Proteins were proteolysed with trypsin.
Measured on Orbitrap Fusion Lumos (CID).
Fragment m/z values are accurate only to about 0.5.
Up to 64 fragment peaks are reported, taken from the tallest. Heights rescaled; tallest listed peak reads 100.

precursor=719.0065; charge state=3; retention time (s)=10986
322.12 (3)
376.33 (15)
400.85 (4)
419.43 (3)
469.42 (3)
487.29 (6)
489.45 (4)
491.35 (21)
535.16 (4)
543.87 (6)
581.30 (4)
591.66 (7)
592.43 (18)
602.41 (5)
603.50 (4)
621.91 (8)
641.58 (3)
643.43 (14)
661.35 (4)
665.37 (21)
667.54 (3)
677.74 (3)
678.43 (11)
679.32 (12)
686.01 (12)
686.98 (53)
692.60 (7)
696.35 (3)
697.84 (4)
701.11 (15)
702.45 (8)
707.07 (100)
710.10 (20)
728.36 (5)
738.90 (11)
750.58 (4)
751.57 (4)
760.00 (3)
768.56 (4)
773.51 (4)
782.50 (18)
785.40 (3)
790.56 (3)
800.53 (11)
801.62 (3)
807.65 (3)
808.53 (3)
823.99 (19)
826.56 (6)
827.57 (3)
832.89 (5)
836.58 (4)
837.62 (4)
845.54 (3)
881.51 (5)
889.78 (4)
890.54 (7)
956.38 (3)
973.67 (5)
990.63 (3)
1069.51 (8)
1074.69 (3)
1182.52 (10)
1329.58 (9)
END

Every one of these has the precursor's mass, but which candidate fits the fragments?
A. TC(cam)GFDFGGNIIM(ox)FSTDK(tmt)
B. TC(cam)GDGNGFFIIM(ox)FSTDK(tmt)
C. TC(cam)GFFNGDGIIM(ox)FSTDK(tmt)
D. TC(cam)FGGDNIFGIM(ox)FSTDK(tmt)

Option A. Matched ions (b and y): 17 for A, 13 for B, 14 for C and 13 for D.

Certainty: high
Peaks accounted for: 376.33 = y1, 487.29 = y6 2+, 491.35 = y2, 543.87 = y7 2+, 581.30 = b5, 592.43 = y3, 665.37 = b12 2+, 679.32 = y4, 686.01 = y10 2+, 728.36 = b6, 738.90 = b13 2+, 782.50 = b14 2+, 785.40 = b7, 808.53 = y5-H2O, 823.99 = b15-H2O 2+, 826.56 = y5, 827.57 = y5 iso1, 832.89 = b15 2+, 845.54 = y13 2+, 890.54 = b16 2+, 956.38 = b9, 973.67 = y6, 1069.51 = b10, 1182.52 = b11, 1329.58 = b12